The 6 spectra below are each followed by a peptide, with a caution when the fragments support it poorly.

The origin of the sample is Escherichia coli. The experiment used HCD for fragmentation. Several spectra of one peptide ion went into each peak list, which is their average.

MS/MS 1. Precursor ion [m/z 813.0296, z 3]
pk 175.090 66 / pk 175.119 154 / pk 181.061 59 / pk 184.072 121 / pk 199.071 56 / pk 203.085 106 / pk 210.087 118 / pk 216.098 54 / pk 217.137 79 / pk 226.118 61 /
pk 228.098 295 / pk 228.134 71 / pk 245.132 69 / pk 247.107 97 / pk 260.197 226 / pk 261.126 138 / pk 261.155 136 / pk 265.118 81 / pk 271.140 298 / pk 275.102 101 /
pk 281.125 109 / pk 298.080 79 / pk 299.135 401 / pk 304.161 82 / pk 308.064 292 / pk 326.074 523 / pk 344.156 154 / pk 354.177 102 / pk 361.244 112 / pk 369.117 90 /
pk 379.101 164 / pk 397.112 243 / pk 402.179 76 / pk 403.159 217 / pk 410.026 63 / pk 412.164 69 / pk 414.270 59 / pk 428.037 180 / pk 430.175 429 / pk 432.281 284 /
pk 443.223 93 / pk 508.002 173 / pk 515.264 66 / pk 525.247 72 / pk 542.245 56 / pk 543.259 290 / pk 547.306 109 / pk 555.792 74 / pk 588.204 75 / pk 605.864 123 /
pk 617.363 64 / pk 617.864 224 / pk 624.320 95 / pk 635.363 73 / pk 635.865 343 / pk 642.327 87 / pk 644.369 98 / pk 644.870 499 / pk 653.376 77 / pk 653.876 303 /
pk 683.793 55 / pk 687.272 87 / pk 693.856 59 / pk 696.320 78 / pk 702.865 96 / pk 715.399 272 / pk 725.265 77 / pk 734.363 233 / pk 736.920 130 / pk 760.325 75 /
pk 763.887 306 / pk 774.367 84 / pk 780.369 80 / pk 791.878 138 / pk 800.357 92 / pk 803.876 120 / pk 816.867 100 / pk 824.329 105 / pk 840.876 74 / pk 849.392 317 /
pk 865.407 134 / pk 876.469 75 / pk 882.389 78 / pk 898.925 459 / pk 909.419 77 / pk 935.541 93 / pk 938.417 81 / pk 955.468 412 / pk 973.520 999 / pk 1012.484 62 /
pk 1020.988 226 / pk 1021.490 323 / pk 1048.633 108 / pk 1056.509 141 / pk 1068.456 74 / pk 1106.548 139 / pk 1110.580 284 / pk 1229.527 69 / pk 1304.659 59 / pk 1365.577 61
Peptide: S[+79.9663]GTAMLVDDYGHHPTEVDATIK
Est. probability: 0.95
Chemical formula: C101H158N27O39PS | Explained intensity: 52% | Species: Escherichia coli
Explained peaks: int AM-CO (175.090), int AM (203.085), int ML-CO (217.137), b3-H3PO4 (228.098), int ML (245.132), y2 (260.197), a3 (298.080), b4-H3PO4 (299.135), b3-H2O (308.064), b3 (326.074), y3 (361.244), a4 (369.117), b4-H2O (379.101), b4 (397.112), y4-H2O (414.270), b5-H3PO4 (430.175), y4 (432.281), int PTEVD (542.245), b6-H3PO4 (543.259), y5 (547.306), y10++ (555.792), y11++ (624.320), b7-H3PO4 (642.327), b13-H3PO4++ (683.793), y13++ (734.363), precursor-H3PO4+++ (780.369), y14++ (791.878), y15-NH3++ (840.876), y15++ (849.392), y8 (876.469), y16++ (898.925), y17++ (955.468), y9 (973.520), y18++ (1020.988), y18++ isotope (1021.490), y19++ (1056.509), y10 (1110.580), b12-H3PO4 (1229.527), y12 (1304.659)

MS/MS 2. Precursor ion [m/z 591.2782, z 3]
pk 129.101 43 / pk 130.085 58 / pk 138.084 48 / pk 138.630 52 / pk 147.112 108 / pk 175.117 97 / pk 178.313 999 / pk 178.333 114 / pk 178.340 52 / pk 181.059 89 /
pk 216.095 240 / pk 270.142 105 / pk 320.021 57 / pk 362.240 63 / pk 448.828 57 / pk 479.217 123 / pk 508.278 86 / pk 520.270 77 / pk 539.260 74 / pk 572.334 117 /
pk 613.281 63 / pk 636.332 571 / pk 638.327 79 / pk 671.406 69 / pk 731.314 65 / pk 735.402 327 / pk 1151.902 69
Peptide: SQSTVGAGDSM[+15.9949]VGAM[+15.9949]TLK
Est. probability: 0.90
Chemical formula: C70H122N20O29S2 | Explained intensity: 43% | Species: Escherichia coli
Explained peaks: y1-H2O (129.101), y1-NH3 (130.085), y1 (147.112), b2 (216.095), y4 (508.278), y6-CH4SO (572.334), b7-H2O (613.281), y6 (636.332), y7-CH4SO (671.406), y7 (735.402)

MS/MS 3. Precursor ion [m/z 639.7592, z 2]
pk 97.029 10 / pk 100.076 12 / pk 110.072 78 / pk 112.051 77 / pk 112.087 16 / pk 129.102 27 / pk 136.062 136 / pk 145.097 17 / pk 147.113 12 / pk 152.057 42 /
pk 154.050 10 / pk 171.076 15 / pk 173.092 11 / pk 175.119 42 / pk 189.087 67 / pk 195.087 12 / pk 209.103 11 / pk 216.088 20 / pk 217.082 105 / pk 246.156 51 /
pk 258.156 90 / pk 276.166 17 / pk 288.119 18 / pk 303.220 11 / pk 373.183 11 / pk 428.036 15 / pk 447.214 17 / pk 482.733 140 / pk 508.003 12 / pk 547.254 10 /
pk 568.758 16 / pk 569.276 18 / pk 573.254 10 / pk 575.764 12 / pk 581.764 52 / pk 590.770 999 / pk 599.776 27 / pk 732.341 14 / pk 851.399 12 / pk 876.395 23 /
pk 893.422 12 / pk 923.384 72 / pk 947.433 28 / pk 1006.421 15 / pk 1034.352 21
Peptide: SEAGSYGRDT[+79.9663]R
Est. probability: 0.95
Chemical formula: C47H76N17O23P | Explained intensity: 66% | Species: Escherichia coli
Explained peaks: imm R-NH3 (112.087), y1 (175.119), a2 (189.087), b2 (217.082), y2-H3PO4 (258.156), b3 (288.119), y3-H3PO4 (373.183), y8-H3PO4++ (447.214), y9-H3PO4++ (482.733), y10-H3PO4++ (547.254), precursor-H3PO4++ (590.770), y8-H3PO4 (893.422), b9 (923.384), b10-H3PO4 (1006.421)

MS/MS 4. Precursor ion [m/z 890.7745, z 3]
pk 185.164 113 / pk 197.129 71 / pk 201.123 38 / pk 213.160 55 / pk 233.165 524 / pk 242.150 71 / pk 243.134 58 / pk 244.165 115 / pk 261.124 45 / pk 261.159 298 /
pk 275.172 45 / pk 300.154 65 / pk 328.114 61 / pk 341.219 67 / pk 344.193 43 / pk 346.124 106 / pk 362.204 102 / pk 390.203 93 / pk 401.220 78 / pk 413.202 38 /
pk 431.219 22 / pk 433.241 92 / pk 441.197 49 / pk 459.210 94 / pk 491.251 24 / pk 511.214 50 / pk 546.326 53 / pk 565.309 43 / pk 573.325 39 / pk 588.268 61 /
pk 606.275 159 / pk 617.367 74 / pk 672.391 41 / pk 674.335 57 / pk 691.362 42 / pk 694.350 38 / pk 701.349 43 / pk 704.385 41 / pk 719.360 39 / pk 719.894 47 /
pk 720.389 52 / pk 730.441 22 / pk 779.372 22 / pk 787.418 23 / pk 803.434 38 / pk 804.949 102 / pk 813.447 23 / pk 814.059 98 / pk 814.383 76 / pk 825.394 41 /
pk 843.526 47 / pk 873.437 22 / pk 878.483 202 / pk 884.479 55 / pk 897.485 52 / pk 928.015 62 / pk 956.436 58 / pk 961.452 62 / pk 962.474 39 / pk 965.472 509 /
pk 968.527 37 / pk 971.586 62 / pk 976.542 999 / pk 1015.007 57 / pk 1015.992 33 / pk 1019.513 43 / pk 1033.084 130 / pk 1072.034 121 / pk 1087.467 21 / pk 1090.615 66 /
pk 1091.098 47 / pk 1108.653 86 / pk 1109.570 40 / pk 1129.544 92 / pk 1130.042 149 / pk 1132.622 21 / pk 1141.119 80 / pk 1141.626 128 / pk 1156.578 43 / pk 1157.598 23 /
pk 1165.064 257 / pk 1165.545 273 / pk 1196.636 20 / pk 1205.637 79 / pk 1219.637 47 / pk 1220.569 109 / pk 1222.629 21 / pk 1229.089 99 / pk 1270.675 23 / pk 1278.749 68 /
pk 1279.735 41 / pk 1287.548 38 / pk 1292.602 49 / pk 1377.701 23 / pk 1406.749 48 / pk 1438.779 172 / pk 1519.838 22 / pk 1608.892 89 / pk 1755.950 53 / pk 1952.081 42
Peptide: no reliable match

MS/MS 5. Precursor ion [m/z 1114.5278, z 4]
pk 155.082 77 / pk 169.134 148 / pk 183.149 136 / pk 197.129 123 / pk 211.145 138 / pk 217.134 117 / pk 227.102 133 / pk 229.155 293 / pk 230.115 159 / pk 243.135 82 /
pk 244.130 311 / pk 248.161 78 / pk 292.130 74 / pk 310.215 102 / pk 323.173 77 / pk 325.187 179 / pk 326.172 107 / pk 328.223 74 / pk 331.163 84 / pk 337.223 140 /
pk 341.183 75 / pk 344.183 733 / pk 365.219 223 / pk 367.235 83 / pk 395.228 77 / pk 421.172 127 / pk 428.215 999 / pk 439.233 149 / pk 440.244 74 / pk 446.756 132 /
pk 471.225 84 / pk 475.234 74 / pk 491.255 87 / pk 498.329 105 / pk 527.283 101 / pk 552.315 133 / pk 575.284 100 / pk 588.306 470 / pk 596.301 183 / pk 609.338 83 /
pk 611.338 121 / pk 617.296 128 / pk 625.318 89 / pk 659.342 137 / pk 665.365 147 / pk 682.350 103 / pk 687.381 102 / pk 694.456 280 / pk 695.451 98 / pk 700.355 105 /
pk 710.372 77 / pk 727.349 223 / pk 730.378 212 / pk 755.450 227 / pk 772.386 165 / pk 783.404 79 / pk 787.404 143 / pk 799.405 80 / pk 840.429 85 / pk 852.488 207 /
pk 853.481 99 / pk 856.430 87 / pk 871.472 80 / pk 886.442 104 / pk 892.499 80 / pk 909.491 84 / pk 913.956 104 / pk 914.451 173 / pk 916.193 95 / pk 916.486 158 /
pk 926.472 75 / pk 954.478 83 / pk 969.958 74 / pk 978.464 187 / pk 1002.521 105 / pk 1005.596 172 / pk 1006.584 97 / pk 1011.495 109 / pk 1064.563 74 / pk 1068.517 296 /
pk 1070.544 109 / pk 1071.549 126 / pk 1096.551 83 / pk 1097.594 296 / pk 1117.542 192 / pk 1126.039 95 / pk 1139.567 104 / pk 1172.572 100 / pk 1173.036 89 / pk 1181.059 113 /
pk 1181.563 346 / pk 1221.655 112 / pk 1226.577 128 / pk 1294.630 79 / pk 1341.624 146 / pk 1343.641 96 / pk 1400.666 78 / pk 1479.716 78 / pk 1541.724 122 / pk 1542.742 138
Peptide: RVILTGDHITDSTSSQDEYN[+0.9840]QPQVN[+0.9840]ISLDSAGGNIMSNFTK
Est. probability: 0.98
Chemical formula: C187H296N52O72S | Explained intensity: 34% | Species: Escherichia coli
Explained peaks: y2 (248.161), int ILT-H2O (310.215), int PQV (325.187), int ILT (328.223), y3 (395.228), b8++ (446.756), y4-H2O (491.255), y5 (596.301), b11++ (611.338), y6 (727.349), b7 (755.450), b15-H2O++ (783.404), y7 (840.429), b16++ (856.430), b8 (892.499), b17++ (913.956), b17++ isotope (914.451), y18-NH3++ (926.472), y8 (954.478), b18-NH3++ (969.958), b18++ (978.464), b9 (1005.596), b9 isotope (1006.584), y9 (1011.495), y10 (1068.517), b20++ (1117.542), y11 (1139.567), b21-H2O++ (1172.572), b21-NH3++ (1173.036), b21++ (1181.563), b11 (1221.655), y12 (1226.577), y13 (1341.624), b24++ (1343.641), y39+++ (1400.666), b14-NH3 (1479.716), y15 (1541.724), y15 isotope (1542.742)

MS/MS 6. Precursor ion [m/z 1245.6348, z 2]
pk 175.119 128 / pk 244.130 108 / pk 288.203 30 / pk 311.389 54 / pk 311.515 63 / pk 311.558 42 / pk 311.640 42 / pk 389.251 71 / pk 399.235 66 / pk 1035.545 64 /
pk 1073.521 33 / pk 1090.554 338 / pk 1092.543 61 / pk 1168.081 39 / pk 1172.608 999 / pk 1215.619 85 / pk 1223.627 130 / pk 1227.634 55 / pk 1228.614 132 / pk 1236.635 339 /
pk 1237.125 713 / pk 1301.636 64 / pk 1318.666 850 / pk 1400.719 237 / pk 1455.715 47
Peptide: RIETLFTNDLDHGPYISETLR
Est. probability: 0.90
Chemical formula: C110H172N30O36 | Explained intensity: 83% | Species: Escherichia coli
Explained peaks: y1 (175.119), y2 (288.203), y3 (389.251), b3 (399.235), y9 (1035.545), b9-NH3 (1073.521), b9 (1090.554), y10 (1172.608), precursor-H2O++ (1236.635), precursor-NH3++ (1237.125), b11-NH3 (1301.636), b11 (1318.666), y12 (1400.719), b12 (1455.715)